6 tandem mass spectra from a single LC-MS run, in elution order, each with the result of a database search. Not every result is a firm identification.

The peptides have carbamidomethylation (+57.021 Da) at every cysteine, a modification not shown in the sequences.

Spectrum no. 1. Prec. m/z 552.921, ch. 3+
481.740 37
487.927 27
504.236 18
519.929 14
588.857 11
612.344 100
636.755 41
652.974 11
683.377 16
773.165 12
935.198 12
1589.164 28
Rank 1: SHHAAS[Phospho]TTTAPTPAAR (20%); alternatively SHHAASTT[Phospho]TAPTPAAR (10%); alternatively SHHAAST[Phospho]TTAPTPAAR (10%); alternatively SHHAASTTT[Phospho]APTPAAR (10%)
Positional isomers that this scan does not fully resolve.
Labelled peaks, taking the likeliest candidate: 504.236 -> b5, 612.344 -> y6, 683.377 -> y7

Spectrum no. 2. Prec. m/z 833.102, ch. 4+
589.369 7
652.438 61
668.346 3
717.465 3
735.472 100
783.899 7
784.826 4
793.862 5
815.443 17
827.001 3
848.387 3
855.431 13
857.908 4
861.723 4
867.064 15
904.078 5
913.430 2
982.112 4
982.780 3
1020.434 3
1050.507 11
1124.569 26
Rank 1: NS[Phospho]STDQGSDEEGSLQKEQESAMDKHNLER (15%); alternatively NSSTDQGS[Phospho]DEEGSLQKEQESAMDKHNLER (15%); alternatively NSS[Phospho]TDQGSDEEGSLQKEQESAMDKHNLER (15%); alternatively NSST[Phospho]DQGSDEEGSLQKEQESAMDKHNLER (10%)
Positional isomers that this scan does not fully resolve.
Labelled peaks, taking the likeliest candidate: 668.346 -> y5, 793.862 -> y13++, 857.908 -> y14++, 913.430 -> y15-NH3++, 1050.507 -> y18++

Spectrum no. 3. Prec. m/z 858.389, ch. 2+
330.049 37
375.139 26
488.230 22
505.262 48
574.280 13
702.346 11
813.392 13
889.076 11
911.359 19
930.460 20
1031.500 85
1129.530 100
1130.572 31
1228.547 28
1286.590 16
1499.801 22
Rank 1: TDTGIVTVEQS[Phospho]PSSSK (90%)
Theoretical neutral mass: 1714.7662 Da | Protein's organism: Homo sapiens | Residues whose order the peaks leave open: T1-I5, V6-S11, P12-K16
Labelled peaks: 488.230 -> b5, 505.262 -> y5, 574.280 -> y6-H3PO4, 702.346 -> y7-H3PO4, 911.359 -> y8-H2O, 930.460 -> y9-H3PO4, 1031.500 -> y10-H3PO4, 1130.572 -> y11-H3PO4, 1228.547 -> y11

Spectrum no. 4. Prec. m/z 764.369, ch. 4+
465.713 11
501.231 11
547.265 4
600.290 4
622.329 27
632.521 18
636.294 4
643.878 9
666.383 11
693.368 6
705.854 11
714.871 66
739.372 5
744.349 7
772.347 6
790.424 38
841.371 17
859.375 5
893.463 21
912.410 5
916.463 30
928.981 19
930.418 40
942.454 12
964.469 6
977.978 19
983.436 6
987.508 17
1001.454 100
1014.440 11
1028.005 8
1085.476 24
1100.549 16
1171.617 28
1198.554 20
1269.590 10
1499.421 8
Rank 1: KVDEGAGDSAAVASGGAQTLALAGS[Phospho]PAPSGHPK (90%)
Theoretical neutral mass: 3053.4455 Da | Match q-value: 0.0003 | Protein's organism: Homo sapiens | Residues whose order the peaks leave open: K1-A6, G7-D8, S14-L20, G24-S25, P28-K33
Labelled peaks: 465.713 -> b10++, 501.231 -> b11++, 547.265 -> internal PAPSGH, 600.290 -> b6, 622.329 -> y6, 693.368 -> y7, 744.349 -> a8, 772.347 -> b8, 790.424 -> y8, 841.371 -> b9-H2O, 859.375 -> b9, 893.463 -> y20-H3PO4++, 912.410 -> b10-H2O, 916.463 -> y10-H3PO4, 928.981 -> y21-H3PO4++, 930.418 -> b10, 942.454 -> y20++, 977.978 -> y21++, 983.436 -> b11-H2O, 987.508 -> y11-H3PO4, 1001.454 -> b11, 1014.440 -> y10, 1085.476 -> y11, 1171.617 -> y13-H3PO4, 1198.554 -> y12, 1269.590 -> y13

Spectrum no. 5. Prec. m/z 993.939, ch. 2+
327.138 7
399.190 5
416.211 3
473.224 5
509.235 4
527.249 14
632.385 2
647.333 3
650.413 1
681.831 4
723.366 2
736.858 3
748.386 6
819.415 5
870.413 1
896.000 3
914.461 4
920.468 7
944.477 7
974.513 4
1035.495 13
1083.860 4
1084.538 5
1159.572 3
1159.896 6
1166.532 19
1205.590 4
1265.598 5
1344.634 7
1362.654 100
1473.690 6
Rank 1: S[Phospho]LSEQPVMDTATATEQAK (55%); alternatively SLS[Phospho]EQPVMDTATATEQAK (45%)
Positional isomers that this scan does not fully resolve.
Protein's organism: Homo sapiens
Labelled peaks, taking the likeliest candidate: 399.190 -> b4-H3PO4, 527.249 -> b5-H3PO4, 647.333 -> y6, 681.831 -> y13++, 723.366 -> b7-H3PO4, 736.858 -> y14-H2O++, 748.386 -> y7, 819.415 -> y8, 920.468 -> y9, 1035.495 -> y10, 1166.532 -> y11, 1265.598 -> y12, 1344.634 -> y13-H2O, 1362.654 -> y13, 1473.690 -> y14-NH3

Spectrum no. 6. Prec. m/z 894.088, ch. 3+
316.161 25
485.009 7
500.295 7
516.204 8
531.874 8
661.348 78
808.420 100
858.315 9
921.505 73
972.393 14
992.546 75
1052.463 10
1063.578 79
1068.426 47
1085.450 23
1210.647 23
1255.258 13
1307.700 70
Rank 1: [Acetyl]-TDQENNNNISSNPFAALFGSLADAK (90%)
Theoretical neutral mass: 2679.2413 Da | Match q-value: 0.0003 | Protein's organism: Homo sapiens | Residues whose order the peaks leave open: T1-N7, N8-I9, S10-N12, G19-K25
Labelled peaks: 661.348 -> y7, 808.420 -> y8, 858.315 -> b7, 921.505 -> y9, 992.546 -> y10, 1063.578 -> y11, 1068.426 -> b9-NH3, 1085.450 -> b9, 1210.647 -> y12, 1307.700 -> y13

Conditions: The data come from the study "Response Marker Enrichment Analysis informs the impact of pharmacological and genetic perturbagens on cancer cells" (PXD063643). The sample analysed here came from Homo sapiens. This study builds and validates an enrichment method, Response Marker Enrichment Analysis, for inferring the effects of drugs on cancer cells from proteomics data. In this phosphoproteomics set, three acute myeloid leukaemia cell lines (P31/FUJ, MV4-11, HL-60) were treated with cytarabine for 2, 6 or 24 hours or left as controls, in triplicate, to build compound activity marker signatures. Experimental condition: strain: HL-60; material: acute myeloid leukaemia cell line cells; health: acute myeloid leukaemia; extract: phosphopeptide enrichment (TiO2). Proteolysis: trypsin. Spectra were acquired on Q Exactive.